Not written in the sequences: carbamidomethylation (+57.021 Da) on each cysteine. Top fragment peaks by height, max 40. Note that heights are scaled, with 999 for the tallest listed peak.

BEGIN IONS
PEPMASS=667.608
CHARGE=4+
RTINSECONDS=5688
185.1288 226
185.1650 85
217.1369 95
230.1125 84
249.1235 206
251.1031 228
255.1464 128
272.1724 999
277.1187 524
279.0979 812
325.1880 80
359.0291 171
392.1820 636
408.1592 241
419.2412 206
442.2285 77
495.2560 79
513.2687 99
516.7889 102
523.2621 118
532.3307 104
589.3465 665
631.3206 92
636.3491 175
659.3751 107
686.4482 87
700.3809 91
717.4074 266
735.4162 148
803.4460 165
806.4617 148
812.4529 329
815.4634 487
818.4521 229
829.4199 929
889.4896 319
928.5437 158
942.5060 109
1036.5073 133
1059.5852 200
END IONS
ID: IASASTLVDADPRPGDLVATQGLFPR
P(correct): 0.90
Lower-ranked matches: none close
Elemental formula: C117H191N33O38 | Calculated monoisotopic mass: 2666.4028 Da | Share of listed intensity explained: 42% | Cleavages seen: 9 of 25 | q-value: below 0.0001 | Protein match: YjbH domain-containing protein (Pden_4134, A1B9K4) | Species: Paracoccus denitrificans | Order not fixed by the main ion series: I1-A2, S3-D11, P12-V18, P25-R26
Matched peaks: 272.1724 is y2 | 419.2412 is y3 | 532.3307 is y4 | 589.3465 is y5 | 717.4074 is y6 | 818.4521 is y7 | 889.4896 is y8 | 812.4529 is y15++ | 185.1288 is b2 | 255.1464 is y2-NH3 | 700.3809 is y6-NH3 | 803.4460 is y15-H2O++ | 325.1880 is b4-H2O | 513.2687 is b6-H2O | 230.1125 is int. ASA | 523.2621 is int. PRPGD | 636.3491 is int. PRPGDL
Another precursor seems to contribute: DYIIPTPFDPR, charge 2, m/z 667.34; its peaks: 279.0979 is b2 | 392.1820 is b3 | 631.3206 is y5 | 829.4199 is y7 | 942.5060 is y8

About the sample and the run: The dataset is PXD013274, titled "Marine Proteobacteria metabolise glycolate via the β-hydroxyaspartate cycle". Organism: Paracoccus denitrificans PD1222. The sample: strain: PD1222; material: cells; time: mid-exponential phase; extract: SDS lysate, tryptic peptides (SP3). The sample was digested using trypsin. The peptides were measured on Q Exactive.